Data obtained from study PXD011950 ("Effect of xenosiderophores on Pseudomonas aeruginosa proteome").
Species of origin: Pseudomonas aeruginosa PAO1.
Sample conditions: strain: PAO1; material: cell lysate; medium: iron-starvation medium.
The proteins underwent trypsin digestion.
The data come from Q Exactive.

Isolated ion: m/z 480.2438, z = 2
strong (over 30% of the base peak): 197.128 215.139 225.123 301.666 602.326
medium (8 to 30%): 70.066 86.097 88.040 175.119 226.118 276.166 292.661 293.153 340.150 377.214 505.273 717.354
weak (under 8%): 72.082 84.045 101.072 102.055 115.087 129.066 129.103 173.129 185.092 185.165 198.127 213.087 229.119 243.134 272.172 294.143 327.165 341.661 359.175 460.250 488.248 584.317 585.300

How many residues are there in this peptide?
8 residues.

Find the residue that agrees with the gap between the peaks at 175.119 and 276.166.
The gap is 101.047, which matches threonine (T), residue mass 101.048.

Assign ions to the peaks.
70.066 imm(P) | 84.045 imm(E-H2O) | 86.097 imm(L/I) | 88.040 imm(D) | 101.072 imm(Q) | 102.055 a1 | 175.119 y1 | 185.092 internal DP-CO | 213.087 internal DP | 215.139 a2 | 225.123 b2-H2O | 226.118 internal PQ | 229.119 internal LD | 243.134 b2 | 276.166 y2 | 292.661 y5-H2O++ | 293.153 y5-NH3++ | 301.666 y5++ | 327.165 internal PQT | 340.150 b3-H2O | 377.214 y3 | 488.248 y4-NH3 | 505.273 y4 | 584.317 y5-H2O | 585.300 y5-NH3 | 602.326 y5 | 717.354 y6

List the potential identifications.
#1 ELDPQTTR (99%)

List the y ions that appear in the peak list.
y1, y2, y3, y4, y5 and y6.

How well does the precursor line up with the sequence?
Theoretical m/z 480.2433; mass error +1.1 ppm.

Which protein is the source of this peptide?
Probable non-ribosomal peptide synthetase (PA2402, Q9I179), residues 1758 to 1765.

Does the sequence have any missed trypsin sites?
No.